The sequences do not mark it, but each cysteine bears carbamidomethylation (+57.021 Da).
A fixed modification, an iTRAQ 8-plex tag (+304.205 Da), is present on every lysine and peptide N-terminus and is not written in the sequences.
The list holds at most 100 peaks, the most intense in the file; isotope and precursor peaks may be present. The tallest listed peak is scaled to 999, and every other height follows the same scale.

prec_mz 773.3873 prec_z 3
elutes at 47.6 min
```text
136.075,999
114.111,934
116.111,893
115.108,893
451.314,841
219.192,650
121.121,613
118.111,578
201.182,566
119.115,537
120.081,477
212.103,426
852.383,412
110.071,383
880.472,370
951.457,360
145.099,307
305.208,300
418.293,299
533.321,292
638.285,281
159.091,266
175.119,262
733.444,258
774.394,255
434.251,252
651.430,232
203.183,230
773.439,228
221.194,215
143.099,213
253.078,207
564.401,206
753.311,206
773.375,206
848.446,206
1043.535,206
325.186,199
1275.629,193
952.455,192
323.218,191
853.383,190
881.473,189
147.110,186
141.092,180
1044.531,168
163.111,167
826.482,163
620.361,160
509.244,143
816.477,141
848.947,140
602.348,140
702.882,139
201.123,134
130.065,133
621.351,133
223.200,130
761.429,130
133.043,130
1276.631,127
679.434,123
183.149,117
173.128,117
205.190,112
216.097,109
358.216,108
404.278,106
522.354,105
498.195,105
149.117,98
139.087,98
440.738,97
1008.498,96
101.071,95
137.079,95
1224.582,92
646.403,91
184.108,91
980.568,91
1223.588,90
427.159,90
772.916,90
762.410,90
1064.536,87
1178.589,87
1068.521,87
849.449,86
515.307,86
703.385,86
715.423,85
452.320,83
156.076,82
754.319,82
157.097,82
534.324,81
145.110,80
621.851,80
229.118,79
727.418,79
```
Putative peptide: EVSLM[+15.9949]YPNIVVDEYGNR
ID confidence: 99%
Not ruled out: none
Mods: oxidation on M5
Molecular formula: C95[13C]7H160N25[15N]O33S
Calculated mass: 2317.1567 Da
Mass error: -7.2 ppm
Share of listed intensity explained: 48%
Cleavages seen: 14 of 16
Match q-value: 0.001
From protein: Dipeptidyl peptidase 1 (B8XGG3)
Position in protein: 61-77
Protein's organism: Penaeus vannamei
Neutral mass: 2317.140 Da
Order not shown by the fragments: Y14-N16
Peak annotations:
m/z 114.111: tag reporter
m/z 115.108: tag reporter
m/z 116.111: tag reporter
m/z 118.111: tag reporter
m/z 119.115: tag reporter
m/z 121.121: tag reporter
m/z 136.075: imm(Y)
m/z 137.079: imm(Y) isotope
m/z 175.119: y1
m/z 325.186: int. PNI
m/z 434.251: b1
m/z 509.244: y4
m/z 515.307: b2-H2O
m/z 533.321: b2
m/z 534.324: b2 isotope
m/z 602.348: b3-H2O
m/z 620.361: b3
m/z 638.285: y5
m/z 715.423: b4-H2O
m/z 733.444: b4
m/z 753.311: y6
m/z 754.319: y6 isotope
m/z 816.477: b5-CH4SO
m/z 852.383: y7
m/z 853.383: y7 isotope
m/z 880.472: b5
m/z 881.473: b5 isotope
m/z 951.457: y8
m/z 952.455: y8 isotope
m/z 1043.535: b6
m/z 1044.531: b6 isotope
m/z 1064.536: y9
m/z 1178.589: y10
m/z 1275.629: y11
m/z 1276.631: y11 isotope

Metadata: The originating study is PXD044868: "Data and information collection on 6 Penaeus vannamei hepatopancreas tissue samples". The sample comes from Penaeus vannamei. Sample conditions: material: hepatopancreas; treatment: white spot syndrome virus infection; time: 12 h post infection. The peptides result from digestion with trypsin. Measurements were performed with Q Exactive HF as the instrument.